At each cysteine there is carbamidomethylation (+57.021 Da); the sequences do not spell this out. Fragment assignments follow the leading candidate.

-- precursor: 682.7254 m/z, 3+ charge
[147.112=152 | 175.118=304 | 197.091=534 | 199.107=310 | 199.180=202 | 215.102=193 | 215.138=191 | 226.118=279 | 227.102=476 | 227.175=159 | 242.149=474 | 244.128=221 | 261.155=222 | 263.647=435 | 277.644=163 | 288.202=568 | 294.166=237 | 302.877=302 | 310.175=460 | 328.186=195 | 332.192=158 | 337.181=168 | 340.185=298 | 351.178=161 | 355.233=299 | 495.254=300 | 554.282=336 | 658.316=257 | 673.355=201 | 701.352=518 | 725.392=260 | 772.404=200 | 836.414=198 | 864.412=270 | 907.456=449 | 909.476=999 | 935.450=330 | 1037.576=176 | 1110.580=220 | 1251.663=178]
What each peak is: 175.12 (y1); 197.09 (b2-H2O); 215.10 (b2); 288.20 (y2); 310.18 (b3-H2O); 328.19 (b3); 355.23 (internal ILQ); 725.39 (y6); 909.48 (y8); 1037.58 (y9); 1251.66 (y11)
Assignment: [Acetyl]-ATLILQIVDKPSPPQDIR (unlikely)
Measured neutral mass: 2045.154 Da

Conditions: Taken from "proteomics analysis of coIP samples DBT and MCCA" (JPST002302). The origin of the sample is Mus musculus. Sample details: genotype: wild type; treatment: anti-MCCA antibody pull-down. Digestion: trypsin. How were the spectra acquired? On Q Exactive, using HCD.